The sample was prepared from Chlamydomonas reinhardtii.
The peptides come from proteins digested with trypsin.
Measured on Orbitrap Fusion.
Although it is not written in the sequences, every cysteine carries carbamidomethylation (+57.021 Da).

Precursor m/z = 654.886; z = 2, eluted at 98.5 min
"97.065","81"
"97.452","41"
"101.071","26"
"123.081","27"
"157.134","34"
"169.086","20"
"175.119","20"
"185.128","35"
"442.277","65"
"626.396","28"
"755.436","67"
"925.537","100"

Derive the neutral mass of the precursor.
The expression (m/z − 1.00728) × 2 evaluates to 1307.757 Da.

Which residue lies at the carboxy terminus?
R (arginine).

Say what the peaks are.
[(101.07, "Q immonium"), (157.13, "a2"), (175.12, "y1"), (185.13, "b2"), (442.28, "y4"), (626.40, "y6"), (755.44, "y7"), (925.54, "y9")]

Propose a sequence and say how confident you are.
LAAQGLEALPGLR (confidence 0.99)

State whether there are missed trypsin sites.
No missed sites.

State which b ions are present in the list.
b2.

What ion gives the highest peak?
The ion y9 gives the peak at m/z 925.537; it corresponds to the last 9 residues (GLEALPGLR), charge 1+.